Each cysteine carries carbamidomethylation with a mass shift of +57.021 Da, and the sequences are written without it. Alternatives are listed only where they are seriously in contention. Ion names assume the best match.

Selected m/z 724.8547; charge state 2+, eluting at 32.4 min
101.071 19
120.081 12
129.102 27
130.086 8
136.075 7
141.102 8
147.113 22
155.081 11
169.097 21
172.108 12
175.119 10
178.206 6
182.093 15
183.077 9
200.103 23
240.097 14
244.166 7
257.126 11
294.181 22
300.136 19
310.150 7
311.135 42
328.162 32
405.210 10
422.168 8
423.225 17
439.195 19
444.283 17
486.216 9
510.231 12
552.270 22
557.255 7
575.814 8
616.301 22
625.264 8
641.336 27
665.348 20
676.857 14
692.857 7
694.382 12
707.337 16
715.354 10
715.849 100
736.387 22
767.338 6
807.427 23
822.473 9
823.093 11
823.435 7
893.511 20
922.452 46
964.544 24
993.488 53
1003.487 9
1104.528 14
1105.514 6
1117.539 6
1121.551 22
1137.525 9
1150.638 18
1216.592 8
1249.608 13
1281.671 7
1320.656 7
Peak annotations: prec-H2O^2+ 715.849, y9 993.488, y8 922.452, b3-NH3 311.135, b3 328.162, y1-H2O 129.102, b2 200.103, y7 807.427, y10 1121.551, y11-H2O^2+ 616.301, y2 294.181, y6 736.387, y1 147.113, y4 552.270, y5 665.348, b4-NH3 439.195, a1 101.071, y3 423.225, b2-H2O 182.093, y10-NH3 1104.528, y11 1249.608, a2 172.108, F immonium 120.081, b5-NH3 510.231, int(QQ) 257.126, y3-H2O 405.210, b2-NH3 183.077, b11-H2O 1137.525, y1-NH3 130.086, b6-NH3 625.264, b3-H2O 310.150, y12 1320.656, y10-NH3 isotope 1105.514, b8-NH3 767.338
Proposed peptide: QAQQADAALEEFK
Certainty: 99%
Share of listed intensity explained: 67% | Bonds covered: 12 of 12 | Stretches of unproven order: none

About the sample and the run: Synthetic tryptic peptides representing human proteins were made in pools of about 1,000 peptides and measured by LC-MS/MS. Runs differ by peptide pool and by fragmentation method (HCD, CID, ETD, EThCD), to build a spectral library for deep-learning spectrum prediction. Sample details: run type: standard; material: synthetic tryptic peptide pool. Spectra were acquired by HCD fragmentation; the instrument was Orbitrap Fusion ETD. Origin: chemical peptide synthesis.